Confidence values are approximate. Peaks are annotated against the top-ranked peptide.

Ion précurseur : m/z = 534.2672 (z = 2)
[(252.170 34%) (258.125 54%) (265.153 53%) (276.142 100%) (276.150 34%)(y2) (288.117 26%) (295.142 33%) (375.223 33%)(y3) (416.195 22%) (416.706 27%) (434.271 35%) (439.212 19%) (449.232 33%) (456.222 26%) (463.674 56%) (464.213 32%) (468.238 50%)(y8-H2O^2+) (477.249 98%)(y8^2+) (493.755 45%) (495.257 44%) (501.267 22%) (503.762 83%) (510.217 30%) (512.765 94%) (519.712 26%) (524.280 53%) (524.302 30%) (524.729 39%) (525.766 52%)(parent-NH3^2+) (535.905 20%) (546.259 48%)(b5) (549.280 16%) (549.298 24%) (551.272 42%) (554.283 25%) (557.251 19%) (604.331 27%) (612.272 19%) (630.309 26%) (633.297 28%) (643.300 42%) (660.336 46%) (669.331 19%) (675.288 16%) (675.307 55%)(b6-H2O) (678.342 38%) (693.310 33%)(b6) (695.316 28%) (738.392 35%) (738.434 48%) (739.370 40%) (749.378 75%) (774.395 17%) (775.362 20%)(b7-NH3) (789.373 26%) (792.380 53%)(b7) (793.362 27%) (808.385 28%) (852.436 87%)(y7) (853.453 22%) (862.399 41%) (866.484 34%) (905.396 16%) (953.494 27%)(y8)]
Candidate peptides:
- [+43.0058]-ATDKSFVEK - likely

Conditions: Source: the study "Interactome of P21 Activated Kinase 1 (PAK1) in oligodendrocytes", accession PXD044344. Sample: Rattus norvegicus. Recorded for this sample: material: primary oligodendrocyte culture cells; treatment: anti-PAK1 immunoprecipitation; time: 4 days in vitro; extract: PAK1 immunoprecipitate, in-gel trypsin digest. The proteins had been digested by trypsin. For these measurements the instrument was timsTOF Pro.